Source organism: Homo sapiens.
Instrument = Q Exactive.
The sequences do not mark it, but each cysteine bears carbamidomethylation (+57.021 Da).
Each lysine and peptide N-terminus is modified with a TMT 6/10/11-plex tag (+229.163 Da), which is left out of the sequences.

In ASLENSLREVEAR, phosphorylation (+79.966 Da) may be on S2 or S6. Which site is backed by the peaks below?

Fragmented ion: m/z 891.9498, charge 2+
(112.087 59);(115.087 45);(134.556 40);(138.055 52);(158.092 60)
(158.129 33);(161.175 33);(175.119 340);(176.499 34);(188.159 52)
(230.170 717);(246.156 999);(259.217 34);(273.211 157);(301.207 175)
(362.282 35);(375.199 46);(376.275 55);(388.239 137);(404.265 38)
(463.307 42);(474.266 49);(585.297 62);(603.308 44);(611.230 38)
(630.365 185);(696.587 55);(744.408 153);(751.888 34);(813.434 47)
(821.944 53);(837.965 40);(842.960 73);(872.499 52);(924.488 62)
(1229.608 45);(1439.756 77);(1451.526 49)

A fit to b(2) at 388.239, b(4) at 630.365 and b(5) at 744.408 is obtained with S6 and not with S2. The modification lies on S6, hence ASLENS[Phospho]LREVEAR.

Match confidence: 99%
Assigned peaks:
175.12 → y(1) +R
246.16 → y(2) +A
375.20 → y(3) +E
474.27 → y(4) +V
603.31 → y(5) +E
872.50 → y(7) +LR
301.21 → b(1) +A
388.24 → b(2) +S
630.37 → b(4) +LE
744.41 → b(5) +N
158.09 → y(1)-NH3
585.30 → y(5)-H2O
813.43 → b(6)-H3PO4
1439.76 → b(11)-H3PO4
273.21 → a(1)
842.96 → precursor-H3PO4++
112.09 → immonium R-NH3
230.17 → tag ion